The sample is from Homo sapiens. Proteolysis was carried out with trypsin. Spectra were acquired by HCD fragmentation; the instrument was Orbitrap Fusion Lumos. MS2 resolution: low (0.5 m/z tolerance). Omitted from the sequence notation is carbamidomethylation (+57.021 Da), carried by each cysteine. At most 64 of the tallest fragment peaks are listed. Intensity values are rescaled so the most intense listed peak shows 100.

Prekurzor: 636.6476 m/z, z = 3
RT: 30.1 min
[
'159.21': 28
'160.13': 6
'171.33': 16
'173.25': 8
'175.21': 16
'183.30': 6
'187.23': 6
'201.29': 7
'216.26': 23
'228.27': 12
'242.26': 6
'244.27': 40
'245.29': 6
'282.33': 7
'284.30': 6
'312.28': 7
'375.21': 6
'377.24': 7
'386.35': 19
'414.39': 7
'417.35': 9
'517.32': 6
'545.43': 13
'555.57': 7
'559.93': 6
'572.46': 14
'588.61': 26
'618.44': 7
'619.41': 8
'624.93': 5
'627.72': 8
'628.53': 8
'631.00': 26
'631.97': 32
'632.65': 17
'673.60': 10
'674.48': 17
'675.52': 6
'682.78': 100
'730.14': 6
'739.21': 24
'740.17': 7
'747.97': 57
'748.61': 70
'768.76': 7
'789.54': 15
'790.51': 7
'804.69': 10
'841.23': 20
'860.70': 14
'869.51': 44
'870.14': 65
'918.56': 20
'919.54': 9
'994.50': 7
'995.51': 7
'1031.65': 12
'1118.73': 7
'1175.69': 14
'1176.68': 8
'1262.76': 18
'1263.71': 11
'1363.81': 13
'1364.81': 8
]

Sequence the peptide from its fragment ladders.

The precursor's neutral mass is 1906.921 Da, given m/z 636.6476 and charge 3+.

With water plus a proton (19.018) as the starting point, the y ladder from the C-terminus reads:
y1 175.21: +156.19 = R
y3 417.35: +242.14 = perhaps E + L/I, or K/Q + N (order unknown)
y4 545.43: +128.08 = K/Q
y5 674.48: +129.05 = E
y6 789.54: +115.06 = D
y7 918.56: +129.02 = E
y8 1031.65: +113.09 = L/I
y9 1118.73: +87.08 = S
y10 1175.69: +56.96 = G
y11 1262.76: +87.07 = S
y12 1363.81: +101.05 = T
The gap from the last y ion to the whole peptide (MH+) is 544.12, which corresponds to a stretch that the mass alone does not identify

Here is the b series, read from the N-terminus and starting from a proton (1.007):
b2 171.33: +170.32 = perhaps A + V, or G + L/I (order unknown)
b3 228.27: +56.94 = G
b4 414.39: +186.12 = W

Across the two ladders, b 414.39 to the complement of y 1363.81: 130.74 = M

Combined: (170.32 Da)GWMTSGSLEDE(K/Q)(242.14 Da)R. These steps give only the mass of each gap. Any L could be I.

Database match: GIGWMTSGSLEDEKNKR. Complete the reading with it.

170.32 Da is GI, whose residues add up to 170.106.
242.14 Da is NK, whose residues add up to 242.138.
The peptide's calculated mass is 1906.921 Da.

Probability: 99%
Explained peaks: 175.21 y1+ | 417.35 y3+ | 545.43 y4+ | 674.48 y5+ | 789.54 y6+ | 918.56 y7+ | 1031.65 y8+ | 1118.73 y9+ | 559.93 y9++ | 1175.69 y10+ | 588.61 y10++ | 1262.76 y11+ | 631.97 y11++ | 1363.81 y12+ | 747.97 y13++ | 841.23 y14++ | 869.51 y15++ | 171.33 b2+ | 228.27 b3+ | 414.39 b4+ | 860.70 y15-H2O++ | 386.35 a4+ | 517.32 a5+ | 673.60 b13-H2O++ or y12-H2O++ | 682.78 y12++ or b13++ | 631.00 parent-H2O+++ | 159.21 imm(W) | 675.52 y5+ iso1 | 919.54 y7+ iso1 | 1176.68 y10+ iso1 | 1263.71 y11+ iso1 | 1364.81 y12+ iso1